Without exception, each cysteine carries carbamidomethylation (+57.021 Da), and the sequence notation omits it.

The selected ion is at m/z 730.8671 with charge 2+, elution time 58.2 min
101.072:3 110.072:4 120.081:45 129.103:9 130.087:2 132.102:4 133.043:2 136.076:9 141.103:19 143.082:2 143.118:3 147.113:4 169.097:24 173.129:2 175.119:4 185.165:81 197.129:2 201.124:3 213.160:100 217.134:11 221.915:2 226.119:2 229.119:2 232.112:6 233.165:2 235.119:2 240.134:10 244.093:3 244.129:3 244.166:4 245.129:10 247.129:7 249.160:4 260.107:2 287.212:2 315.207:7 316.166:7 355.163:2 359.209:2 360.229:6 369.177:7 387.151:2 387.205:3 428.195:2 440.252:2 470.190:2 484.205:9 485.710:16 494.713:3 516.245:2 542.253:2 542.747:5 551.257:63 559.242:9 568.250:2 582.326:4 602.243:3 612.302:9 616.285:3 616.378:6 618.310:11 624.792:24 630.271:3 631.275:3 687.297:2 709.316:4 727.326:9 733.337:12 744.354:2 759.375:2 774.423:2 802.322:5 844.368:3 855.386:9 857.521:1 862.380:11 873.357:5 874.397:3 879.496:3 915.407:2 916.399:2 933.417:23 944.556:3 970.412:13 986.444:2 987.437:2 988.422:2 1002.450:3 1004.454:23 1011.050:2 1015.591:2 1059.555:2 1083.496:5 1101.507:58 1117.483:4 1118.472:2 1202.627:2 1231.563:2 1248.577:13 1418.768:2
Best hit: VIFPAAEDKDQDL
P(correct): 99%
PTMs: none
Explained intensity: 74%
Bond coverage: 9 of 12
Source protein: Vigilin (HDLBP, Q00341)
Location: 761-773
Taxon: Homo sapiens
Neutral mass: 1459.720 Da
Explained peaks: 101.07 imm. Q, 120.08 imm. F, 132.10 y1, 141.10 int. PA-28, 143.08 int. AA, 169.10 int. PA, 185.17 a2, 213.16 b2, 217.13 int. FP-28, 229.12 y2-18, 240.13 int. PAA, 244.09 int. DQ, 244.13 int. DK, 245.13 int. FP, 247.13 y2, 316.17 int. FPA, 360.23 b3, 369.18 int. PAAE, 387.15 int. AAED, 387.21 int. FPAA, 484.21 int. PAAED, 542.25 y10-18^2+, 542.75 y10-17^2+, 551.26 y10^2+, 612.30 int. PAAEDK, 618.31 y5, 624.79 y11^2+, 733.34 y6, 844.37 y7-18, 862.38 y7, 915.41 y8-18, 916.40 y8-17, 933.42 y8, 986.44 y9-18, 987.44 y9-17, 1004.45 y9, 1083.50 y10-18, 1101.51 y10, 1248.58 y11

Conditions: Material from Homo sapiens was analysed. Sample details: material: bladder tissue; method: LC-MS/MS, Q Exactive HF. Fragmentation was carried out by HCD.